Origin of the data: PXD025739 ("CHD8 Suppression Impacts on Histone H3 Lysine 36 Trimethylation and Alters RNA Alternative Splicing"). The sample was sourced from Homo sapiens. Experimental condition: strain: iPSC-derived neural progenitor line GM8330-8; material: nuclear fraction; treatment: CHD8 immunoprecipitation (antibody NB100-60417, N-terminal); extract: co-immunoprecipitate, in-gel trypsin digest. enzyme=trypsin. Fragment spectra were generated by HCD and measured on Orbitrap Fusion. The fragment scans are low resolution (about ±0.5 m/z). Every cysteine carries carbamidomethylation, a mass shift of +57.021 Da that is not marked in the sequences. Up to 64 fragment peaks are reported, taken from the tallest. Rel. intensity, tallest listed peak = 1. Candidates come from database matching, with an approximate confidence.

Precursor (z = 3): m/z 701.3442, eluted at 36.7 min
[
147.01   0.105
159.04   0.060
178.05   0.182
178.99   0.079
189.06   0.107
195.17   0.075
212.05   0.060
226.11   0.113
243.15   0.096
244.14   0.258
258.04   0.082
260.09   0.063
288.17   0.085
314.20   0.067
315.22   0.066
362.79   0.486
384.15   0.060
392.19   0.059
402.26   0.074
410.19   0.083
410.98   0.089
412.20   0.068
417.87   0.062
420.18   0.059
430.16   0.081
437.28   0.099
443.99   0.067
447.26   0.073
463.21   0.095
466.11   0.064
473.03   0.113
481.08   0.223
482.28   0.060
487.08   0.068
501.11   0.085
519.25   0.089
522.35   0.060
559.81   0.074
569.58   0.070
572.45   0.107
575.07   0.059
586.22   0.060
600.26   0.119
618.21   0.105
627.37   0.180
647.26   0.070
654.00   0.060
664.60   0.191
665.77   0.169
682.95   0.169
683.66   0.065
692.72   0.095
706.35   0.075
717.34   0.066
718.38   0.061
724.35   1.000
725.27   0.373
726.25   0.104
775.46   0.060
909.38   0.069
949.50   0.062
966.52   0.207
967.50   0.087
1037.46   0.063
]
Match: MGVSATAVSSSSAGGQPPQSAPK
Confidence in the match: 99%
Formula: C86H144N26O33S
Bond coverage: 12 of 22
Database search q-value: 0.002
Protein match: Chromodomain-helicase-DNA-binding protein 8 (CHD8, Q9HCK8)
Residues: 136-158
Specificity: one end was not made by the enzyme
Residues the ladder does not order: M1-G2, S4-A7, G15-Q16, P18-Q19, S20-A21
Peak annotations: 147.01 (y1); 244.14 (y2); 402.26 (y4); 627.37 (y6); 314.20 (y6²⁺); 724.35 (y7); 362.79 (y7²⁺); 909.38 (y9); 966.52 (y10); 1037.46 (y11); 189.06 (b2); 288.17 (b3); 618.21 (b7); 717.34 (b8); 226.11 (y2-H2O); 384.15 (y4-H2O); 706.35 (y7-H2O); 600.26 (b7-H2O); 559.81 (b13-H2O²⁺); 260.09 (a3); 519.25 (y11²⁺ or a6); 725.27 (y7 isotope); 967.50 (y10 isotope)